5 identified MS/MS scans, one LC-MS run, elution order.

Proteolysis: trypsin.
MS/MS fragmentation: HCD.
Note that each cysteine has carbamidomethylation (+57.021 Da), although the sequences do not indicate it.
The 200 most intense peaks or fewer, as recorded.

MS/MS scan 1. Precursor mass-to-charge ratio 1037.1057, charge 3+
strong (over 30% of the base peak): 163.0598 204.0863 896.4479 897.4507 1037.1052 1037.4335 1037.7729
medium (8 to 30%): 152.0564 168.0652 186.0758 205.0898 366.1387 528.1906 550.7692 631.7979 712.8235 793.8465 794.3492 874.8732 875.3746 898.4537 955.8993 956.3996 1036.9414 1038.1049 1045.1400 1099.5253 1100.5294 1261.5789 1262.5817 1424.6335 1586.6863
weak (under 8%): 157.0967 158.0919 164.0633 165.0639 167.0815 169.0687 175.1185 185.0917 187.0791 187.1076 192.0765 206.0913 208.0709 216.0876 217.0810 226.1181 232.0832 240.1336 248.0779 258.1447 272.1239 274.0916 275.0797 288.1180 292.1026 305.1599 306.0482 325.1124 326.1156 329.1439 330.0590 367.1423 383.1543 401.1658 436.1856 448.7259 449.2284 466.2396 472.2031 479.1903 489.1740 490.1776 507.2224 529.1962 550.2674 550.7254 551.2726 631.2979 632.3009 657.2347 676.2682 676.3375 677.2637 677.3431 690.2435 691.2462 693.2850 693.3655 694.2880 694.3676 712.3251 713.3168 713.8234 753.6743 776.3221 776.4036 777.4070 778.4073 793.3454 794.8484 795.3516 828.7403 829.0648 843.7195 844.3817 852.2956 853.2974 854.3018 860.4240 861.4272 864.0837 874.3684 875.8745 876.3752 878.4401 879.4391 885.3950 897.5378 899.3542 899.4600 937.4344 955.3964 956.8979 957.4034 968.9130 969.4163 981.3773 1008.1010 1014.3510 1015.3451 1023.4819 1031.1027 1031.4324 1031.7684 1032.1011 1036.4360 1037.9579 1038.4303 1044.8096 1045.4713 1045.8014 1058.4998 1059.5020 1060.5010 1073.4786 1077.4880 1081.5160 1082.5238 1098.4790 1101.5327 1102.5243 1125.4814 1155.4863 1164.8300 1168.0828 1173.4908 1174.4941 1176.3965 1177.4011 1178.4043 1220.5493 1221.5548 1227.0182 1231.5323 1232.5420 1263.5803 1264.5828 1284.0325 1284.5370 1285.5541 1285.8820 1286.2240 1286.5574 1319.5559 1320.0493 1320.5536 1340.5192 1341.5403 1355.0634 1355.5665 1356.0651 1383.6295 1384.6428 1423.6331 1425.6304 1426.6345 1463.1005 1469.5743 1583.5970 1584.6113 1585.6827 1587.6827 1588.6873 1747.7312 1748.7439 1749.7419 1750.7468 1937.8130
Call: SPSEAADEEKEPQKNESSNASEEEACEK
Conf.: 90%
Interpreted peaks: a2 = 157.0967 | b2-H2O = 167.0815 | b2 = 185.0917 | y2-H2O = 258.1447 | b3 = 272.1239 | y6^2+ = 383.1543 | b4 = 401.1658 | y3 = 436.1856 | b5 = 472.2031 | y4 = 507.2224 | b16^2+ = 885.3950 | y17^2+ = 968.9130 | y17^2+ 13C = 969.4163 | y8 = 981.3773 | precursor-H2O^3+ = 1031.1027 | precursor-H2O^3+ 13C = 1031.4324 | precursor-H2O^3+ 13C2 = 1031.7684 | precursor-H2O^3+ 13C3 = 1032.1011 | precursor^3+ = 1037.1052 | precursor^3+ 13C = 1037.4335 | precursor^3+ 13C2 = 1037.7729 | precursor^3+ 13C3 = 1038.1049 | b11-H2O = 1155.4863 | b11 = 1173.4908 | b11 13C = 1174.4941 | y22^2+ = 1284.0325 | y22^2+ 13C = 1284.5370 | y23^2+ = 1319.5559 | y23^2+ 13C = 1320.0493 | y23^2+ 13C2 = 1320.5536 | y12 = 1340.5192 | y24^2+ = 1355.0634 | y24^2+ 13C = 1355.5665 | y24^2+ 13C2 = 1356.0651 | y26^2+ = 1463.1005 | y13 = 1469.5743 | y14 = 1583.5970 | y14 13C = 1584.6113

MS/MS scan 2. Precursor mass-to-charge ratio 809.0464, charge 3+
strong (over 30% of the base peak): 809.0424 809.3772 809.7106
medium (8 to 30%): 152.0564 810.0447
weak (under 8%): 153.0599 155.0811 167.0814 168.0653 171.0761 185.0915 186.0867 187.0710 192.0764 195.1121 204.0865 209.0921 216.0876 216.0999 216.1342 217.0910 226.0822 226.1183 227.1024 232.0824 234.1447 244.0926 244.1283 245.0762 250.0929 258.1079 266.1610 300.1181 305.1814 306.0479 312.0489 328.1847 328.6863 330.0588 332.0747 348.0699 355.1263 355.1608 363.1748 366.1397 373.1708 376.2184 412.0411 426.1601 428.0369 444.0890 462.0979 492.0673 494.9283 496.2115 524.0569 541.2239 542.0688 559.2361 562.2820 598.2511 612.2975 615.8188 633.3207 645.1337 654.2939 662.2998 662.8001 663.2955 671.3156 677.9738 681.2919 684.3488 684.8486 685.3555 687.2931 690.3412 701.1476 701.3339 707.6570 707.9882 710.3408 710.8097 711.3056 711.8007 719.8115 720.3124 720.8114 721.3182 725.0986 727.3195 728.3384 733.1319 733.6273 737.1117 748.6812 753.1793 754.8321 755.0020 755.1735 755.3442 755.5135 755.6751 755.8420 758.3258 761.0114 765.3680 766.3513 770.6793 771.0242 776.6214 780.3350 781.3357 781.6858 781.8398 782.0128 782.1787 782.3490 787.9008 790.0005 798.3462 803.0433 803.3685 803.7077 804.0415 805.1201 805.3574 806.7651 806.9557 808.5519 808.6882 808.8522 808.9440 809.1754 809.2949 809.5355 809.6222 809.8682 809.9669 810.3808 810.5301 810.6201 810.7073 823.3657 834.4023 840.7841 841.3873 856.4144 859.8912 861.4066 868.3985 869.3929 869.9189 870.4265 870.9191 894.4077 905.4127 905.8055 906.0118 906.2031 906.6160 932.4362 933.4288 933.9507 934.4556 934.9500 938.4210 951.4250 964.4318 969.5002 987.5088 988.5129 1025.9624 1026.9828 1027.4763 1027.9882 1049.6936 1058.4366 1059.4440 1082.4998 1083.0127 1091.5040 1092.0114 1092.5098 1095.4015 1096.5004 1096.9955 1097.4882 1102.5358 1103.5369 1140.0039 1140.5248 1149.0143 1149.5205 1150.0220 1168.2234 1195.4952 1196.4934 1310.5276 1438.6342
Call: KDEGEGAAGAGDHKDPSLGAGEAASK
Conf.: 99%
Interpreted peaks: internal-PS-H2O = 167.0814 | internal-PS = 185.0915 | internal-GAG = 186.0867 | internal-EG = 187.0710 | a2 = 216.1342 | internal-GEG-H2O = 226.0822 | b2-H2O = 226.1183 | b2-NH3 = 227.1024 | y2 = 234.1447 | internal-GEG = 244.0926 | b2 = 244.1283 | internal-DE = 245.0762 | internal-EGA = 258.1079 | internal-HK = 266.1610 | b6-NH3^2+ = 300.1181 | y3 = 305.1814 | b3-H2O = 355.1608 | b3 = 373.1708 | y4 = 376.2184 | internal-DHKD = 496.2115 | b5-H2O = 541.2239 | b5 = 559.2361 | y6 = 562.2820 | b13^2+ = 598.2511 | y13^2+ = 615.8188 | y7 = 633.3207 | b14^2+ = 662.2998 | b14^2+ 13C = 662.8001 | b14^2+ 13C2 = 663.2955 | y14^2+ = 684.3488 | y14^2+ 13C = 684.8486 | y14^2+ 13C2 = 685.3555 | b7 = 687.2931 | y8 = 690.3412 | b15-H2O^2+ = 710.8097 | b15-H2O^2+ 13C = 711.3056 | b15-H2O^2+ 13C2 = 711.8007 | b15^2+ = 719.8115 | b15^2+ 13C = 720.3124 | b15^2+ 13C2 = 720.8114 | b15^2+ 13C3 = 721.3182 | b8 = 758.3258 | y25^3+ = 766.3513 | precursor-H2O^3+ = 803.0433 | precursor-NH3^3+ = 803.3685 | precursor-NH3^3+ 13C = 803.7077 | precursor-NH3^3+ 13C2 = 804.0415 | precursor^3+ = 809.0424 | precursor^3+ 13C = 809.3772 | precursor^3+ 13C2 = 809.7106 | precursor^3+ 13C3 = 810.0447 | y18^2+ = 834.4023 | b18-NH3^2+ = 859.8912 | y19-NH3^2+ = 861.4066 | b18^2+ = 868.3985 | y19^2+ = 869.9189 | y19^2+ 13C = 870.4265 | y21^2+ = 933.9507 | y21^2+ 13C = 934.4556 | y21^2+ 13C2 = 934.9500 | y11-H2O = 969.5002 | y11 = 987.5088 | y11 13C = 988.5129 | y23^2+ = 1026.9828 | y23^2+ 13C = 1027.4763 | b12 = 1058.4366 | b12 13C = 1059.4440 | y24-H2O^2+ = 1082.4998 | y24^2+ = 1091.5040 | y24^2+ 13C = 1092.0114 | y24^2+ 13C2 = 1092.5098 | b24^2+ = 1096.5004 | b24^2+ 13C = 1096.9955 | b24^2+ 13C2 = 1097.4882 | y12 = 1102.5358 | y12 13C = 1103.5369 | b25^2+ = 1140.0039 | y25^2+ = 1149.0143 | y25^2+ 13C = 1149.5205 | y25^2+ 13C2 = 1150.0220 | b13 = 1195.4952 | b13 13C = 1196.4934

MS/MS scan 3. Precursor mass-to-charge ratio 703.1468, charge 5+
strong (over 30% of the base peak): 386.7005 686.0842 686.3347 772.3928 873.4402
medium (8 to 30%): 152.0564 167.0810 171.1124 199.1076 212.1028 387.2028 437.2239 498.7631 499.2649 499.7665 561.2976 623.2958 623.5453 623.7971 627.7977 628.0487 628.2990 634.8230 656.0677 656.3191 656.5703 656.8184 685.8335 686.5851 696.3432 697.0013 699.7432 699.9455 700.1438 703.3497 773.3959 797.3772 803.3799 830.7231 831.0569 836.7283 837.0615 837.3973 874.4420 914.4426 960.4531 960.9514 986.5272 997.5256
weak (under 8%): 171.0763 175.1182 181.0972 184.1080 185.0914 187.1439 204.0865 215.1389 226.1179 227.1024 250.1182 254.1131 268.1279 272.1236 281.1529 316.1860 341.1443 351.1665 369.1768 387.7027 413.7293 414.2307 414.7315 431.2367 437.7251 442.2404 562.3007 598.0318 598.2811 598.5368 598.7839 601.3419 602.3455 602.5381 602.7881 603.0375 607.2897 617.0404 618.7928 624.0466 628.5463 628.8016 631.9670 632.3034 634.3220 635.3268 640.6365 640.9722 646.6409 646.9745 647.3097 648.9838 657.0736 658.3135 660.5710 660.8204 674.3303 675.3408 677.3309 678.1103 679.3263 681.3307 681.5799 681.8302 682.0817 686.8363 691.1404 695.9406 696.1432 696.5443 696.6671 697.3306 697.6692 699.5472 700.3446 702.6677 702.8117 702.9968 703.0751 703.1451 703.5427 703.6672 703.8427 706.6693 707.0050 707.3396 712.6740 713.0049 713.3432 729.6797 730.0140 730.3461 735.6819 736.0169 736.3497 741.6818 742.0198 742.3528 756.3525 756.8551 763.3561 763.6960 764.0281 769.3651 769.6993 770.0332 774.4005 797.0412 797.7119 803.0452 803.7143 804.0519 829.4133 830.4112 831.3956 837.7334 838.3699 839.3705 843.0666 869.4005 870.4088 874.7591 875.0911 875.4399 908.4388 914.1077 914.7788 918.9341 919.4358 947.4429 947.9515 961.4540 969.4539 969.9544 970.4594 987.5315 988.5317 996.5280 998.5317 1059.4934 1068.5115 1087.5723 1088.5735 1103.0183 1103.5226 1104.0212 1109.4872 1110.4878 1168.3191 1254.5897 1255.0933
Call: TPTSLHSHTSSTHHPEVTPTSTTTITPNPTSTR
Conf.: 90%
Interpreted peaks: a2 = 171.1124 | y1 = 175.1182 | b2-H2O = 181.0972 | b2 = 199.1076 | y5^2+ = 281.1529 | internal-TTI = 316.1860 | b4-H2O = 369.1768 | y7^2+ = 386.7005 | y7^2+ 13C = 387.2028 | y7^2+ 13C2 = 387.7027 | y8^2+ = 437.2239 | y8^2+ 13C = 437.7251 | y5 = 561.2976 | y5 13C = 562.3007 | internal-PNPTST = 598.2811 | b18^3+ = 646.6409 | y6-NH3 = 658.3135 | y6 = 675.3408 | precursor-H2O^5+ = 699.5472 | precursor-NH3^5+ = 699.7432 | precursor-NH3^5+ 13C = 699.9455 | precursor-NH3^5+ 13C2 = 700.1438 | precursor-NH3^5+ 13C3 = 700.3446 | precursor^5+ = 703.1451 | precursor^5+ 13C = 703.3497 | b20^3+ = 712.6740 | b20^3+ 13C = 713.0049 | b20^3+ 13C2 = 713.3432 | b21^3+ = 741.6818 | b21^3+ 13C = 742.0198 | b21^3+ 13C2 = 742.3528 | b14^2+ = 756.3525 | b14^2+ 13C = 756.8551 | y7 = 772.3928 | y7 13C = 773.3959 | y7 13C2 = 774.4005 | b16^2+ = 869.4005 | y8 = 873.4402 | y8 13C = 874.4420 | y8 13C2 = 875.4399 | b26^3+ = 914.1077 | b26^3+ 13C = 914.4426 | b26^3+ 13C2 = 914.7788 | b17^2+ = 918.9341 | b17^2+ 13C = 919.4358 | b18-H2O^2+ = 960.4531 | b18-H2O^2+ 13C = 960.9514 | b18-H2O^2+ 13C2 = 961.4540 | b18^2+ = 969.4539 | b18^2+ 13C = 969.9544 | b18^2+ 13C2 = 970.4594 | y9 = 986.5272 | y9 13C = 987.5315 | y9 13C2 = 988.5317 | b20-H2O^2+ = 1059.4934 | b20^2+ = 1068.5115 | y10 = 1087.5723 | y10 13C = 1088.5735 | b21-H2O^2+ = 1103.0183 | b21-H2O^2+ 13C = 1103.5226 | b21-H2O^2+ 13C2 = 1104.0212 | b24-H2O^2+ = 1254.5897 | b24-H2O^2+ 13C = 1255.0933

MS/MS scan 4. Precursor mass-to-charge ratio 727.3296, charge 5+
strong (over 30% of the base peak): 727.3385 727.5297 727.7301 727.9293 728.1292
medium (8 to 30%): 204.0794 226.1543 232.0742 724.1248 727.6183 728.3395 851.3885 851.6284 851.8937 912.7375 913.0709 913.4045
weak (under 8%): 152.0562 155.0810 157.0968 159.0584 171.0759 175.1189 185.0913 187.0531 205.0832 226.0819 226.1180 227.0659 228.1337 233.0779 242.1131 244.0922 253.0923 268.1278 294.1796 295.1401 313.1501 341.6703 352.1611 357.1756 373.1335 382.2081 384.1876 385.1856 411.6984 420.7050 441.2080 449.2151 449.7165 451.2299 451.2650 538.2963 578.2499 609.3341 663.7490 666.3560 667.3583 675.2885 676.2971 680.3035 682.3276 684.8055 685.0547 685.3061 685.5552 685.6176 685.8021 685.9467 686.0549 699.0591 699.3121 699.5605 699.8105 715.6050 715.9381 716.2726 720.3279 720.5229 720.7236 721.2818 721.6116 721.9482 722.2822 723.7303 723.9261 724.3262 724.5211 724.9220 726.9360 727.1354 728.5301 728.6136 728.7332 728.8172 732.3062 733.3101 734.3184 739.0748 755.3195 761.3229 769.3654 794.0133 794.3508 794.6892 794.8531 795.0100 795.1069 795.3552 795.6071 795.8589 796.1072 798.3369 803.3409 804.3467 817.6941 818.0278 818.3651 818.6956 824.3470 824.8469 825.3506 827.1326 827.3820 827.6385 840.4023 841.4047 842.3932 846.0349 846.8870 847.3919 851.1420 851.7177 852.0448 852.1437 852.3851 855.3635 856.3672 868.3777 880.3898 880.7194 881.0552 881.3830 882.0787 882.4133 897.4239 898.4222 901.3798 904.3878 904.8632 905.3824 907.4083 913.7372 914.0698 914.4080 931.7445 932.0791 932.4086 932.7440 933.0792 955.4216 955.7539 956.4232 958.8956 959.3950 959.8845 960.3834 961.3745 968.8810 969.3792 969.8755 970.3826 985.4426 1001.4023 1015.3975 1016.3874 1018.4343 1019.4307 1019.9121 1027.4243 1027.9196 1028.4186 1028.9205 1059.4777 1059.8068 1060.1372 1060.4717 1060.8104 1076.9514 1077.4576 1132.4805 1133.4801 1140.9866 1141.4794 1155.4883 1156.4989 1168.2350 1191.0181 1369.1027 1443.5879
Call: CAPKPGASAGPSTAVQVHDVCVCQHNTAGPNCER
Conf.: 99%
Interpreted peaks: internal-PG = 155.0810 | internal-PS-CO = 157.0968 | y1 = 175.1189 | internal-PS = 185.0913 | a2 = 204.0794 | a2 13C = 205.0832 | internal-PGA = 226.1180 | internal-PK = 226.1543 | internal-VQ = 228.1337 | b2 = 232.0742 | b2 13C = 233.0779 | internal-GPS = 242.1131 | internal-HD = 253.0923 | internal-PGAS = 313.1501 | b7^2+ = 341.6703 | internal-VHD = 352.1611 | internal-PSTA = 357.1756 | internal-PGASA = 384.1876 | b8^2+ = 385.1856 | b9-H2O^2+ = 411.6984 | b9^2+ = 420.7050 | internal-PGASAG = 441.2080 | b10^2+ = 449.2151 | b10^2+ 13C = 449.7165 | internal-VHDV = 451.2299 | internal-PKPGA = 451.2650 | internal-PKPGAS = 538.2963 | y10^2+ = 578.2499 | y5 = 675.2885 | y5 13C = 676.2971 | b7 = 682.3276 | precursor-H2O^5+ = 723.7303 | precursor-NH3^5+ = 723.9261 | precursor-NH3^5+ 13C = 724.1248 | precursor-NH3^5+ 13C2 = 724.3262 | precursor-NH3^5+ 13C3 = 724.5211 | y6 = 732.3062 | y6 13C = 733.3101 | b8 = 769.3654 | y20^3+ = 794.0133 | y20^3+ 13C = 794.3508 | y20^3+ 13C2 = 794.6892 | y7 = 803.3409 | y7 13C = 804.3467 | y21^3+ = 817.6941 | y21^3+ 13C = 818.0278 | y21^3+ 13C2 = 818.3651 | y21^3+ 13C3 = 818.6956 | b9 = 840.4023 | b9 13C = 841.4047 | y23^3+ = 880.3898 | y23^3+ 13C = 880.7194 | y23^3+ 13C2 = 881.0552 | y23^3+ 13C3 = 881.3830 | b10 = 897.4239 | b10 13C = 898.4222 | y15^2+ = 901.3798 | y8 = 904.3878 | y24^3+ = 912.7375 | y24^3+ 13C = 913.0709 | y24^3+ 13C2 = 913.4045 | y24^3+ 13C3 = 913.7372 | y25^3+ = 931.7445 | y25^3+ 13C = 932.0791 | y25^3+ 13C2 = 932.4086 | y25^3+ 13C3 = 932.7440 | y26^3+ = 955.4216 | y26^3+ 13C = 955.7539 | y16^2+ = 958.8956 | y16^2+ 13C = 959.3950 | y9-NH3 = 1001.4023 | y9 = 1018.4343 | y9 13C = 1019.4307 | y17^2+ = 1027.4243 | y17^2+ 13C = 1027.9196 | y17^2+ 13C2 = 1028.4186 | y17^2+ 13C3 = 1028.9205 | y30^3+ = 1059.4777 | y30^3+ 13C = 1059.8068 | y30^3+ 13C2 = 1060.1372 | y30^3+ 13C3 = 1060.4717 | y18^2+ = 1076.9514 | y18^2+ 13C = 1077.4576 | y19-NH3^2+ = 1132.4805 | y19^2+ = 1140.9866 | y19^2+ 13C = 1141.4794 | y10 = 1155.4883 | y10 13C = 1156.4989 | y12 = 1443.5879

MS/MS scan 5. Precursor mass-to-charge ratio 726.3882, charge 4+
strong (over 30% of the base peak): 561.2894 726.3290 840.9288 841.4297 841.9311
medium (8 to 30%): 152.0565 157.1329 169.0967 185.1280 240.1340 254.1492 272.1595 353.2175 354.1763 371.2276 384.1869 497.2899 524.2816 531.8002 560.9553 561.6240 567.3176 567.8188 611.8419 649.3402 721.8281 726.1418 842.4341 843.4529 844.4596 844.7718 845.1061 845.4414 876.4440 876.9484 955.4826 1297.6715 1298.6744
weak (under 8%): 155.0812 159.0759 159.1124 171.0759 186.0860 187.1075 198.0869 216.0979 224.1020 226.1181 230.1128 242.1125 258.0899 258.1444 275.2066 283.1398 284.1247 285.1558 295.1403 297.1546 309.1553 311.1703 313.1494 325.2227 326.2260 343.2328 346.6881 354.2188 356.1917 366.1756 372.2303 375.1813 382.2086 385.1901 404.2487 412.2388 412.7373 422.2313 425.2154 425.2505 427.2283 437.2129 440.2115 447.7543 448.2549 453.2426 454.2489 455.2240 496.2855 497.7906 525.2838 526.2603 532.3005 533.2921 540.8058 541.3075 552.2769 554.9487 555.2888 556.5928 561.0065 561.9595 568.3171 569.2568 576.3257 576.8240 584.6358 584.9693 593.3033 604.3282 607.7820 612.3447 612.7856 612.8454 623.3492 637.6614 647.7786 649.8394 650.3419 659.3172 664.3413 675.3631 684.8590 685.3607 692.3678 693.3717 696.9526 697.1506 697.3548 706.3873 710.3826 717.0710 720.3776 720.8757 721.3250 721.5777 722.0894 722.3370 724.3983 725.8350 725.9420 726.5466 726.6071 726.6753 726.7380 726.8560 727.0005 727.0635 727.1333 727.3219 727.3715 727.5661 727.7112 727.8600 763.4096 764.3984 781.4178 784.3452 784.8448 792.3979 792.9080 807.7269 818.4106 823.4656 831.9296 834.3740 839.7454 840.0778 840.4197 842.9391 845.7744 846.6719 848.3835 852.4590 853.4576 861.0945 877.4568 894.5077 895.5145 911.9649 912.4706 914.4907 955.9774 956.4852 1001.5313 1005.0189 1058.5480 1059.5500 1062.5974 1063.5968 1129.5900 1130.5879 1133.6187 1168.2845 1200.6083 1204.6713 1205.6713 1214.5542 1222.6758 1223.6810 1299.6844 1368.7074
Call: LASVPAGGAVAVSAAPGSAAPAAGSAPAAAEEKK
Conf.: 99%
Interpreted peaks: internal-PG = 155.0812 | a2 = 157.1329 | internal-AS = 159.0759 | internal-SV-CO = 159.1124 | internal-PA = 169.0967 | b2 = 185.1280 | internal-AGG = 186.0860 | internal-SV = 187.1075 | internal-GSA-H2O = 198.0869 | internal-GSA = 216.0979 | internal-PGS-H2O = 224.1020 | internal-PAG = 226.1181 | internal-SAA = 230.1128 | internal-AAP = 240.1340 | internal-PGS = 242.1125 | b3-H2O = 254.1492 | y4-H2O^2+ = 258.1444 | b3 = 272.1595 | y2 = 275.2066 | internal-PAGG = 283.1398 | internal-GGAV = 285.1558 | internal-AAPG = 297.1546 | internal-AAPA = 311.1703 | internal-APGS = 313.1494 | a4 = 343.2328 | b4-H2O = 353.2175 | internal-PAGGA = 354.1763 | b4-H2O 13C = 354.2188 | b4 = 371.2276 | b4 13C = 372.2303 | internal-PGSAA = 384.1869 | internal-PGSAA 13C = 385.1901 | y3 = 404.2487 | y8^2+ = 422.2313 | internal-PAAAE = 440.2115 | internal-PAGGAV = 453.2426 | internal-PAGGAV 13C = 454.2489 | internal-PAAGSA = 455.2240 | y4 = 533.2921 | y19^3+ = 560.9553 | y19^3+ 13C = 561.2894 | y19^3+ 13C2 = 561.6240 | y19^3+ 13C3 = 561.9595 | internal-PAAAEE = 569.2568 | y20^3+ = 584.6358 | y20^3+ 13C = 584.9693 | y5 = 604.3282 | y14^2+ = 649.3402 | y14^2+ 13C = 649.8394 | y14^2+ 13C2 = 650.3419 | y6 = 675.3631 | y15^2+ = 684.8590 | y15^2+ 13C = 685.3607 | b9-H2O = 706.3873 | y16^2+ = 720.3776 | y16^2+ 13C = 720.8757 | b9 = 724.3983 | y18^2+ = 792.3979 | b10 = 823.4656 | y19-H2O^2+ = 831.9296 | y19^2+ = 840.9288 | y19^2+ 13C = 841.4297 | y19^2+ 13C2 = 841.9311 | y19^2+ 13C3 = 842.4341 | y8 = 843.4529 | y8 13C = 844.4596 | y30^3+ = 844.7718 | y30^3+ 13C = 845.1061 | y30^3+ 13C2 = 845.4414 | y30^3+ 13C3 = 845.7744 | y20^2+ = 876.4440 | y20^2+ 13C = 876.9484 | y20^2+ 13C2 = 877.4568 | b11 = 894.5077 | b11 13C = 895.5145 | y21^2+ = 911.9649 | y21^2+ 13C = 912.4706 | y9 = 914.4907 | y22^2+ = 955.4826 | y22^2+ 13C = 955.9774 | y22^2+ 13C2 = 956.4852 | y10 = 1001.5313 | y23^2+ = 1005.0189 | y11 = 1058.5480 | y11 13C = 1059.5500 | b13-H2O = 1062.5974 | b13-H2O 13C = 1063.5968 | y12 = 1129.5900 | y12 13C = 1130.5879 | b14-H2O = 1133.6187 | y13 = 1200.6083 | b15-H2O = 1204.6713 | b15-H2O 13C = 1205.6713 | b15 = 1222.6758 | b15 13C = 1223.6810 | y14 = 1297.6715 | y14 13C = 1298.6744 | y14 13C2 = 1299.6844 | y15 = 1368.7074